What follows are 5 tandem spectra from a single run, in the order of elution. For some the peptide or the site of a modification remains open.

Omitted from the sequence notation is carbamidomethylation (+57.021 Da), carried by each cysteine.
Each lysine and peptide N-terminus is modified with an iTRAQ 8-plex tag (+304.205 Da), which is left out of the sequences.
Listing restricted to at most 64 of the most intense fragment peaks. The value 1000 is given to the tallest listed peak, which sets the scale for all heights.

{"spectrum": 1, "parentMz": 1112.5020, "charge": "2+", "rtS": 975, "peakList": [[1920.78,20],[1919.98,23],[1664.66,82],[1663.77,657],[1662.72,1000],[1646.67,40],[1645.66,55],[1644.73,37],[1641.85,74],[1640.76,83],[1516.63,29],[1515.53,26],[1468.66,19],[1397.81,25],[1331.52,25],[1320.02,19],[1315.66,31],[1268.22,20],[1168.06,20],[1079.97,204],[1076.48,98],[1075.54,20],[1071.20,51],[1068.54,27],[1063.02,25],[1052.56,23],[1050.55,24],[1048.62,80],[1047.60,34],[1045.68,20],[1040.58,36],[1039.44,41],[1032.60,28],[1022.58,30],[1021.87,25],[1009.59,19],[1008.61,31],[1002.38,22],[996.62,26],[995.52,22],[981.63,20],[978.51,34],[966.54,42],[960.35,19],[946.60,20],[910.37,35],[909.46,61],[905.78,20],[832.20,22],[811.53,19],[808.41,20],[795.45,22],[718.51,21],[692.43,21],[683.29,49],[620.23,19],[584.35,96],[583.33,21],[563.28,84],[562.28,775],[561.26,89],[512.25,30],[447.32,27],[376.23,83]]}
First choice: AADPPAENSSAPEAEQGGAE, carrying a sodium ion in place of a proton (+21.982 Da) at an undetermined site
Est. probability: 40%
Ion assignments: 376.23 b1; 447.32 b2; 562.28 b3; 563.28 b3 isotope; 683.29 y7; 909.46 y9; 910.37 y9 isotope; 1050.55 y11-NH3; 1052.56 b8-H2O; 1315.66 b11; 1644.73 y17-H2O; 1645.66 y17-NH3; 1646.67 y17-NH3 isotope; 1662.72 y17; 1663.77 y17 isotope

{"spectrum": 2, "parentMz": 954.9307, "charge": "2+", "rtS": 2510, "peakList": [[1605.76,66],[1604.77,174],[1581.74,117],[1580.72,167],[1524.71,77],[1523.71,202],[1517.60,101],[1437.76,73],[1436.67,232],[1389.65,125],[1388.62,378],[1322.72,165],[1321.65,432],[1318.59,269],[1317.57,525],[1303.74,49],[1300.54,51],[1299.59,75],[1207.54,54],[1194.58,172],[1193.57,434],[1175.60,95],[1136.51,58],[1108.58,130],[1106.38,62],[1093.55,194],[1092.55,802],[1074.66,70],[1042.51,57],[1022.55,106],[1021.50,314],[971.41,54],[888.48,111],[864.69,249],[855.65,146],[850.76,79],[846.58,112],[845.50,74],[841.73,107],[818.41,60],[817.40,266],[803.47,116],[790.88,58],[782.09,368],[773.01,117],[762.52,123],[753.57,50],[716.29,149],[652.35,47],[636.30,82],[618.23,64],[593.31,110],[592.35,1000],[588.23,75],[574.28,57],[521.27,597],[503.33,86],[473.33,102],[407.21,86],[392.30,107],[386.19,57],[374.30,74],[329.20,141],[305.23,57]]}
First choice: SEAPNW(diox)ATQDSGFY
Est. probability: 90%
Modifications: dioxidation on W6
Chemical formula: C77[13C]7H117N20[15N]O30
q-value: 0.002
Ion assignments: 329.20 y2; 386.19 y3; 392.30 b1; 473.33 y4; 503.33 b2-H2O; 521.27 b2; 574.28 b3-H2O; 588.23 y5; 592.35 b3; 593.31 b3 isotope; 716.29 y6; 803.47 b5; 817.40 y7; 818.41 y7 isotope; 888.48 y8; 1021.50 b6; 1022.55 b6 isotope; 1074.66 b7-H2O; 1092.55 b7; 1093.55 b7 isotope; 1106.38 y9; 1175.60 b8-H2O; 1193.57 b8; 1194.58 b8 isotope; 1299.59 y11-H2O; 1303.74 b9-H2O; 1317.57 y11; 1318.59 y11 isotope; 1321.65 b9; 1322.72 b9 isotope; 1388.62 y12; 1389.65 y12 isotope; 1436.67 b10; 1437.76 b10 isotope; 1517.60 y13; 1523.71 b11; 1524.71 b11 isotope; 1580.72 b12; 1581.74 b12 isotope

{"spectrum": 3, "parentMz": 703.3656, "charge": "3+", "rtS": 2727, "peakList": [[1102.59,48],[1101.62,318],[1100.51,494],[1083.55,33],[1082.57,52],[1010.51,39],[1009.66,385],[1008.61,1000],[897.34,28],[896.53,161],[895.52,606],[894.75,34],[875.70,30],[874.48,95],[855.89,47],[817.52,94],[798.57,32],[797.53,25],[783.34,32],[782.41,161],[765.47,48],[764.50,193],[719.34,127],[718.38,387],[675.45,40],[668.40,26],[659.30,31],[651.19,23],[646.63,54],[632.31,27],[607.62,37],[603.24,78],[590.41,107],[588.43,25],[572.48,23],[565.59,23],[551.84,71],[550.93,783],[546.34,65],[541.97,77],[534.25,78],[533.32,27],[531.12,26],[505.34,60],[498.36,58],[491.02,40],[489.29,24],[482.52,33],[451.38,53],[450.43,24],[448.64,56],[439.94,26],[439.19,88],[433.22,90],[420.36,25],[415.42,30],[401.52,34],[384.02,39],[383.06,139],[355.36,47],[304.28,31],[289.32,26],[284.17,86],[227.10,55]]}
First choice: DNFTLIPEGVN(deam)GIEER
Est. probability: 99%
Modifications: deamidation on N11
Chemical formula: C85[13C]7H146N23[15N]O32
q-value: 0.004
Ion assignments: 304.28 y2; 420.36 b1; 433.22 y3; 534.25 b2; 546.34 y4; 550.93 y10++; 718.38 y6; 719.34 y6 isotope; 764.50 b4-H2O; 782.41 b4; 783.34 b4 isotope; 817.52 y7; 874.48 y8; 895.52 b5; 896.53 b5 isotope; 1008.61 b6; 1009.66 b6 isotope; 1082.57 y10-H2O; 1100.51 y10; 1101.62 y10 isotope

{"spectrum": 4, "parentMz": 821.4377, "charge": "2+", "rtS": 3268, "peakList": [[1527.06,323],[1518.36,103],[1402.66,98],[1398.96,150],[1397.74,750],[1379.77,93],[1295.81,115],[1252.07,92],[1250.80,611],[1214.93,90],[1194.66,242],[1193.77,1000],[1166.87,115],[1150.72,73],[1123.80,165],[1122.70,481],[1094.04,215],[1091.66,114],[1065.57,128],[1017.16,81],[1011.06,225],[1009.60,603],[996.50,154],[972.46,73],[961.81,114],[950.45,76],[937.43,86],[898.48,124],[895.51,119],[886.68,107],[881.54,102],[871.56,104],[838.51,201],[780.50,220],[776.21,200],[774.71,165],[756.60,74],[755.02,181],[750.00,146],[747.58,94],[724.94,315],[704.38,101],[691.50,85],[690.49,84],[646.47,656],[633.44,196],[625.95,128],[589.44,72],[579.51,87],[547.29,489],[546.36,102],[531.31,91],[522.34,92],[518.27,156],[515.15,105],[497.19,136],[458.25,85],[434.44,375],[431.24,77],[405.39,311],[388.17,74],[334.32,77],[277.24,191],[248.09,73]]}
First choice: EIVTN(deam)FLAGFEP
Est. probability: 98%
Modifications: deamidation on N5
Chemical formula: C70[13C]7H116N15[15N]O23
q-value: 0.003
Ion assignments: 431.24 y4-H2O; 434.44 b1; 547.29 b2; 633.44 y6; 646.47 b3; 747.58 b4; 780.50 y7; 895.51 y8; 996.50 y9; 1009.60 b6; 1122.70 b7; 1123.80 b7 isotope; 1193.77 b8; 1194.66 b8 isotope; 1250.80 b9; 1379.77 b10-H2O; 1397.74 b10; 1527.06 b11

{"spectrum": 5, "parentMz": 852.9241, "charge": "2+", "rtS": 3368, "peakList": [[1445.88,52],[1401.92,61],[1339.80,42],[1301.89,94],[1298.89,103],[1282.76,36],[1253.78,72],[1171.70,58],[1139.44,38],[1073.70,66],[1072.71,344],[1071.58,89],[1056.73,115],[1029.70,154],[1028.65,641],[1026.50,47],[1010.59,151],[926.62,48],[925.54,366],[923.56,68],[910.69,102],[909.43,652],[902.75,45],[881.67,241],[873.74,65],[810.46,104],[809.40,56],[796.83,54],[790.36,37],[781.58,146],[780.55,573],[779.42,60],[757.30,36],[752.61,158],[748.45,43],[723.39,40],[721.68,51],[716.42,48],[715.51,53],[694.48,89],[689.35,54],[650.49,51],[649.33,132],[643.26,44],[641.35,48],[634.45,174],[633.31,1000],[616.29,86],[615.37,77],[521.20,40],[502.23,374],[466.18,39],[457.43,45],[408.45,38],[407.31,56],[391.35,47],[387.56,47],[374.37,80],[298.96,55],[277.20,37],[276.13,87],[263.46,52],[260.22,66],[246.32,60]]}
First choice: unassigned

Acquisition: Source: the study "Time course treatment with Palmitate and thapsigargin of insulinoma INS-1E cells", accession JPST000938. The sample was taken from Rattus rattus. The sample: material: INS-1E insulinoma cells; strain: INS-1E. Digested with trypsin. These are CID spectra acquired on LTQ Orbitrap Velos. The fragment scans are low resolution (about ±0.5 m/z).